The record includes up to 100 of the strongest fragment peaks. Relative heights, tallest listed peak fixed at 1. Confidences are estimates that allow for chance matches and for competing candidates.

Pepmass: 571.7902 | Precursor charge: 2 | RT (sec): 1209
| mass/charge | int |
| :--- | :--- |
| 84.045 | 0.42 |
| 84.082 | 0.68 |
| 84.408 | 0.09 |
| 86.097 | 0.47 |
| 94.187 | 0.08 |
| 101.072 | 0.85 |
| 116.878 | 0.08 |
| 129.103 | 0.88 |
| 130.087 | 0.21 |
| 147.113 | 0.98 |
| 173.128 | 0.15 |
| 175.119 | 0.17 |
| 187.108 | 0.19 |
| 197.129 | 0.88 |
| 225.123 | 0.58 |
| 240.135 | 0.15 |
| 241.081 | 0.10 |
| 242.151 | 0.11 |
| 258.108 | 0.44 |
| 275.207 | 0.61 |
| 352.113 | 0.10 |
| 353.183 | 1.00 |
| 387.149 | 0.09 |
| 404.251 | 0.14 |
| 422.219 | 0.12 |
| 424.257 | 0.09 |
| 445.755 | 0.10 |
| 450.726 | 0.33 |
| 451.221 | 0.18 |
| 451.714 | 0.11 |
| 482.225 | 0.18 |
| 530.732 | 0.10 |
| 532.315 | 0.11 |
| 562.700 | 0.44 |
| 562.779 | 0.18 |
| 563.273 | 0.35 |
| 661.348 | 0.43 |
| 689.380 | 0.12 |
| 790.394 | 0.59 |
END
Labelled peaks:
| m/z | ion |
|---|---|
| 147.113 | y1 +K |
| 275.207 | y2 +K |
| 404.251 | y3 +E |
| 532.315 | y4 +Q |
| 661.348 | y5 +E |
| 790.394 | y6 +E |
| 225.123 | b2 +[-17.0265]-QL |
| 353.183 | b3 +Q |
| 482.225 | b4 +E |
| 129.103 | y1-H2O |
| 130.087 | y1-NH3 |
| 450.726 | y7-H2O^2 |
| 451.221 | y7-NH3^2 |
| 84.045 | a1 |
| 197.129 | a2 |
| 562.779 | p-H2O^2 |
| 563.273 | p-NH3^2 |
| 242.151 | LQ internal |
| 258.108 | QE internal |
| 387.149 | QEE internal |
| 84.082 | imm(K-NH3) |
| 86.097 | imm(L/I) |
| 101.072 | imm(Q) |
Best match: [-17.0265]-QLQEEQEKK
Probability correct: 0.99
Formula: C48H79N13O19; Calculated mass: 1141.5615 Da; Share of listed intensity explained: 83%; Source protein: Inner centromere protein (INCENP, Q9NQS7); Organism: Homo sapiens; Measured neutral mass: 1141.566 Da

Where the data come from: The sample was sourced from Homo sapiens. Recorded for this sample: material: erythroid cells differentiated from umbilical cord blood; fraction: SCX fraction 1; method: label-free, Q Exactive. Digestion was done with trypsin. The fragmentation method was HCD.